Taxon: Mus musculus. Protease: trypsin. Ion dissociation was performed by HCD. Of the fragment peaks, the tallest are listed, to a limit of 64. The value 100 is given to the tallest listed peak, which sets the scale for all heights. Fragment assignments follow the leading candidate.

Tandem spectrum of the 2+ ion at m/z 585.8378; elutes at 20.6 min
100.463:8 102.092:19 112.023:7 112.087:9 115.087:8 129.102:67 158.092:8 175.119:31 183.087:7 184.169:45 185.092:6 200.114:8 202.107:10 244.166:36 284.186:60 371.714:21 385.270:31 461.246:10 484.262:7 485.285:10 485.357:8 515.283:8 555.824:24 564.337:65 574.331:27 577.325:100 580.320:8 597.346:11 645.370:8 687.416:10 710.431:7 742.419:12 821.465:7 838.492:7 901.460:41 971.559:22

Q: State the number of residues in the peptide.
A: 10 residues long.

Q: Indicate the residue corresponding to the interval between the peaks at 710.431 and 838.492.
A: Delta = 128.061; match: glutamine (Q) (residue mass 128.059).

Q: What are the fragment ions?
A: 175.12: y1; 461.25: y4; 574.33: y5; 687.42: y6; 971.56: y9; 200.11: b1; 484.26: b4; 597.35: b5; 710.43: b6; 838.49: b7; 158.09: y1-17; 580.32: b5-17; 821.47: b7-17; 577.33: precursor-17^2; 112.09: Imm-R-17

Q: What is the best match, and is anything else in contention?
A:
* (carb)-RGNLLLQGTR (prob. 85%)

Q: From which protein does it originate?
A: Chondroitin sulfate proteoglycan 4 (Cspg4, Q8VHY0), residues 836 to 845.